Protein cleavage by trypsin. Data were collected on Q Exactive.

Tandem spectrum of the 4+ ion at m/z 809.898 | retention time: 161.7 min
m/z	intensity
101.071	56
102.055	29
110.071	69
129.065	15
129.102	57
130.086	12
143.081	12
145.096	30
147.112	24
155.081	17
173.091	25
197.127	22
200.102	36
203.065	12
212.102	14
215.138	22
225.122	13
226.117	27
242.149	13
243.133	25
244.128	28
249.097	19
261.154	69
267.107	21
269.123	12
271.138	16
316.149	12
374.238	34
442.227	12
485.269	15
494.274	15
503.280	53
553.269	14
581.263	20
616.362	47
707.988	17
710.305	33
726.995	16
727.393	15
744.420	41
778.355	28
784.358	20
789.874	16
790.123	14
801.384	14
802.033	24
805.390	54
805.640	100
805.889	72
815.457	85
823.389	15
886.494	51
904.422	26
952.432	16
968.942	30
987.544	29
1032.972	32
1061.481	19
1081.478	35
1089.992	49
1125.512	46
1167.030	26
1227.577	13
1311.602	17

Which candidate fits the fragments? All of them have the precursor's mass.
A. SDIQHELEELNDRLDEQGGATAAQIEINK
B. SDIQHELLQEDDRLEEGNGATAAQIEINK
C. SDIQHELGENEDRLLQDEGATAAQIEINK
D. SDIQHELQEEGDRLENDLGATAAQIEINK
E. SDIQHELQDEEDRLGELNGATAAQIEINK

(A)
b and y ions matched to peaks: 27 for A, 22 for B, 22 for C, 22 for D and 22 for E.

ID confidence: 99%
Marked peaks:
y_1: 147.112
y_2: 261.154
y_3: 374.238
y_4: 503.280
y_5: 616.362
y_6: 744.420
y_7: 815.457
y_8: 886.494
y_9: 987.544
y_9^2+: 494.274
y_22^3+: 805.390
b_2: 203.065
b_3: 316.149
b_5: 581.263
b_6: 710.305
b_7: 823.389
b_8: 952.432
b_9: 1081.478
b_15^2+: 904.422
b_16^2+: 968.942
b_17^2+: 1032.972
b_18^2+: 1061.481
b_18^3+: 707.988
b_19^2+: 1089.992
b_19^3+: 726.995
b_20^2+: 1125.512
b_21^3+: 784.358
y_1-H2O: 129.102
y_1-NH3: 130.086
y_2-NH3: 244.128
y_4-H2O: 485.269
y_6-NH3: 727.393
b_21-H2O^2+: 1167.030
a_5: 553.269
precursor-NH3^4+: 805.640
GA internal: 129.065
AA internal: 143.081
AT-CO internal: 145.096
AT-H2O internal: 155.081
AT internal: 173.091
AQ internal: 200.102
EL-CO internal: 215.138
EL-H2O internal: 225.122
IQ internal: 242.149
EL internal: 243.133
HE-H2O internal: 249.097
HE internal: 267.107
AAQ internal: 271.138
AQIE internal: 442.227
imm Q: 101.071
imm E: 102.055
imm H: 110.071
precursor-NH3^4+ isotope: 805.889